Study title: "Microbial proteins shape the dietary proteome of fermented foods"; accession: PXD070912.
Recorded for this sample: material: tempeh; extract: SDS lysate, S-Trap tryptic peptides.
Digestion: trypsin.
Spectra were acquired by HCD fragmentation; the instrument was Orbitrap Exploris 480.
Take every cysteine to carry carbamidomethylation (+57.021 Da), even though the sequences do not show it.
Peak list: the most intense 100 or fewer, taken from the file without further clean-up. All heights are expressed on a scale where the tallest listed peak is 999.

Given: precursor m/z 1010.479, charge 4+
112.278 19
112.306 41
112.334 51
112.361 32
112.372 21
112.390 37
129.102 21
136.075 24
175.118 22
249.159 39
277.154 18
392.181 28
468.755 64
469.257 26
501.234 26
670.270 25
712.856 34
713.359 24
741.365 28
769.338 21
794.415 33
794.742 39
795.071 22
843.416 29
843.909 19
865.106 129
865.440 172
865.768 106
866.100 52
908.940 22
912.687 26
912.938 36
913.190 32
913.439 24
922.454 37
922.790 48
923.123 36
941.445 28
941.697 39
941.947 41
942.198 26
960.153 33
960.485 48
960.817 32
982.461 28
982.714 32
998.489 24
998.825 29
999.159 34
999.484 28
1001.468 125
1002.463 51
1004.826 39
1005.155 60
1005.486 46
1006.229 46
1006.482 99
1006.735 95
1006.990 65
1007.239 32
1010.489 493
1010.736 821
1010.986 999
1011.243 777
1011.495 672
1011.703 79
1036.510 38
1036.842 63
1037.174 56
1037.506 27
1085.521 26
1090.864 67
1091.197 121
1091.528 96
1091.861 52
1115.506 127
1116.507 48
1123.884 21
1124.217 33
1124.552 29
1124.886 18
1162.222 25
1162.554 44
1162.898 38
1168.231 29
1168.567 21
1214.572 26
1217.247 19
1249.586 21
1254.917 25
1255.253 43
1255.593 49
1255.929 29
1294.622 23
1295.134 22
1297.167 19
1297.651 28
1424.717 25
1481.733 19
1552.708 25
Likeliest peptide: IYDYDVYNDLGDPDKGENHARPVLGGNDTFPYPRR (highly likely)
PTMs: none; Chemical formula: C179H260N50O58; Theoretical neutral mass: 4037.8933 Da; Bonds covered: 13 of 34; Precursor neutral mass: 4037.887 Da
Peak annotations:
175.118 → y1
468.755 → y7++
794.415 → y21+++
1297.167 → y23++
865.106 → y23+++
922.454 → y25+++
960.153 → y26+++
998.489 → y27+++
1036.510 → y28+++
1090.864 → y29+++
1123.884 → y30+++
1162.222 → y31+++
912.687 → y32++++
1254.917 → y33+++
941.445 → y33++++
277.154 → b2
392.181 → b3
670.270 → b5
769.338 → b6
249.159 → a2
1006.229 → p-NH3++++
136.075 → imm Y
469.257 → y7++ isotope
794.742 → y21+++ isotope
795.071 → y21+++ 2nd isotope
865.440 → y23+++ isotope
865.768 → y23+++ 2nd isotope
866.100 → y23+++ 3rd isotope
912.938 → y32++++ isotope
913.190 → y32++++ 2nd isotope
913.439 → y32++++ 3rd isotope
922.790 → y25+++ isotope
923.123 → y25+++ 2nd isotope
941.697 → y33++++ isotope
941.947 → y33++++ 2nd isotope
942.198 → y33++++ 3rd isotope
960.485 → y26+++ isotope
960.817 → y26+++ 2nd isotope
998.825 → y27+++ isotope
999.159 → y27+++ 2nd isotope
1006.482 → p-NH3++++ isotope
1006.735 → p-NH3++++ 2nd isotope
1006.990 → p-NH3++++ 3rd isotope
1036.842 → y28+++ isotope
1037.174 → y28+++ 2nd isotope
1037.506 → y28+++ 3rd isotope
1091.197 → y29+++ isotope
1091.528 → y29+++ 2nd isotope
1091.861 → y29+++ 3rd isotope
1124.217 → y30+++ isotope
1124.552 → y30+++ 2nd isotope
1124.886 → y30+++ 3rd isotope
1162.554 → y31+++ isotope
1162.898 → y31+++ 2nd isotope
1255.253 → y33+++ isotope
1255.593 → y33+++ 2nd isotope
1255.929 → y33+++ 3rd isotope